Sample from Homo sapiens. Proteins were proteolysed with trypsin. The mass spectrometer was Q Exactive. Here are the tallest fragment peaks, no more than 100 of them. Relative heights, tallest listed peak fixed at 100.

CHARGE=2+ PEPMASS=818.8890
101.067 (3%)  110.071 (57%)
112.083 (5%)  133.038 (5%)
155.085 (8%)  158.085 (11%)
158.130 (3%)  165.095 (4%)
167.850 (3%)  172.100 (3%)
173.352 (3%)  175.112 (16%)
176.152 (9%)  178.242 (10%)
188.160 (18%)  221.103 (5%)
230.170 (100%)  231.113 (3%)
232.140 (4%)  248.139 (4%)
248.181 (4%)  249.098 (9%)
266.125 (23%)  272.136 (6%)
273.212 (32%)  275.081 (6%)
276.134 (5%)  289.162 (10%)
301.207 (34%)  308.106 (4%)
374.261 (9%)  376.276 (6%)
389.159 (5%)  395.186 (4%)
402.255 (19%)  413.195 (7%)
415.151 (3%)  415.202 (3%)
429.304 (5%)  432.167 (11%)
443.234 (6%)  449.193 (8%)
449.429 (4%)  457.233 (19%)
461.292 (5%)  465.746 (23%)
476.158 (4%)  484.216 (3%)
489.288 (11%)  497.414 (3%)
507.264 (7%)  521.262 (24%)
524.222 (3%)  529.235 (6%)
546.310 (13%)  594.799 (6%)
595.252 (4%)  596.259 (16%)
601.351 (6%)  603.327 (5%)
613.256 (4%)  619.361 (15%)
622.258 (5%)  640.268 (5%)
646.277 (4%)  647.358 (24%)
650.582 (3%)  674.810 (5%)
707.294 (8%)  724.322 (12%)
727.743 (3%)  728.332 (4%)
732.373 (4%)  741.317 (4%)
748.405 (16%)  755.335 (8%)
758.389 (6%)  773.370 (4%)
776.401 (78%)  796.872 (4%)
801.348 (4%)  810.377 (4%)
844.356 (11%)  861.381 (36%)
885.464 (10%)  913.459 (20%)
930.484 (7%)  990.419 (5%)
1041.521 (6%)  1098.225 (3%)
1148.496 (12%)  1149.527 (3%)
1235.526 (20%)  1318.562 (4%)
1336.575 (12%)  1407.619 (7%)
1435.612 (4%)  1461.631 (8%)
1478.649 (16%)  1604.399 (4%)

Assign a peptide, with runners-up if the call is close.
[TMT6plex]-ATSGTEHQFC[Carbamidomethyl]GGR
Reliability: near certain

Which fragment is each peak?
- imm. H, 110.07
- tag ion, 230.17
- y2, 232.14
- int. QF-CO, 248.14
- int. HQ, 266.13
- y3-NH3, 272.14
- a1, 273.21
- int. C[Carbamidomethyl]GG, 275.08
- int. QF, 276.13
- y3, 289.16
- b1, 301.21
- int. FC[Carbamidomethyl], 308.11
- a2, 374.26
- b2, 402.26
- int. HQF, 413.20
- y4-NH3, 432.17
- y4, 449.19
- b7^2, 457.23
- a3, 461.29
- b3, 489.29
- b8^2, 521.26
- b4, 546.31
- b9^2, 594.80
- y5, 596.26
- a5, 619.36
- b5, 647.36
- b10^2, 674.81
- y6-NH3, 707.29
- y6, 724.32
- a6, 748.41
- b6-H2O, 758.39
- b6, 776.40
- parent-NH3^2, 810.38
- y7-NH3, 844.36
- y7, 861.38
- a7, 885.46
- b7, 913.46
- y8, 990.42
- b8, 1041.52
- y10, 1148.50
- y11, 1235.53
- y12-H2O, 1318.56
- y12, 1336.58

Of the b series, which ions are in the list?
b1, b2, b3, b4, b5, b6, b7, b8, b9 and b10.

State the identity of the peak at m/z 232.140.
Identity of m/z 232.140: y2 - the last 2 residues (GR), charge 1+.

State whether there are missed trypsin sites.
Missed sites: 0.

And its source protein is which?
Procollagen C-endopeptidase enhancer 1 (PCOLCE, Q15113), residues 150 to 162.